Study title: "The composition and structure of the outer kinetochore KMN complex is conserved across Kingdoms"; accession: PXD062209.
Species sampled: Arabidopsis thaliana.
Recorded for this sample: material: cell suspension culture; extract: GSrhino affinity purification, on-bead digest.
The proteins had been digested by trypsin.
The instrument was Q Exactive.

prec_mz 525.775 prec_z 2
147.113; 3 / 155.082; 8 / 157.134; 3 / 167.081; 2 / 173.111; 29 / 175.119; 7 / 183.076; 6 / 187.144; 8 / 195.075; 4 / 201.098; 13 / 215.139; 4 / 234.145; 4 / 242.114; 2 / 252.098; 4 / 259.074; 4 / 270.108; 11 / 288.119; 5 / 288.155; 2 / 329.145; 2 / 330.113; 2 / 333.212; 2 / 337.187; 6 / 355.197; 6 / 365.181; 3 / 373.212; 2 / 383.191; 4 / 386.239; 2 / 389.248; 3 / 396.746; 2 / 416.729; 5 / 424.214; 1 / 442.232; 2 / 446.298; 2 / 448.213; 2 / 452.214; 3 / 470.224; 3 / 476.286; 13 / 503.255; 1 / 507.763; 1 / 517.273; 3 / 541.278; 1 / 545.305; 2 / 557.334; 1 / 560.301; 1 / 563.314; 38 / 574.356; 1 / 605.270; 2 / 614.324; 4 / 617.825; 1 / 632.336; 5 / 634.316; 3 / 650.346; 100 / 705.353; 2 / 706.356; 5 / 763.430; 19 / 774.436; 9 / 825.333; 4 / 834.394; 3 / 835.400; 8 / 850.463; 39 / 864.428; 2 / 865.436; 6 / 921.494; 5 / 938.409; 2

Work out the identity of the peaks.
- y1 +R, 175.119
- y3 +TI, 389.248
- y4 +S, 476.286
- y5 +S, 563.314
- y6 +S, 650.346
- y7 +L, 763.430
- y8 +S, 850.463
- y9 +A, 921.494
- b3 +EAS, 288.119
- y5-H2O, 545.305
- y6-H2O, 632.336
- y7-H2O 2+, 373.212
- y8-H2O 2+, 416.729
- b2-H2O, 183.076
- b3-H2O, 270.108
- b4-H2O, 383.191
- b5-H2O, 470.224
- internal-SLS, 288.155

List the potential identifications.
EASLSSSTIR [99%]
Probably mixed in: TLEASVSADR/2 at m/z 524.77, with b2 215.139, y4 448.213, y6 634.316, y7 705.353, y8 834.394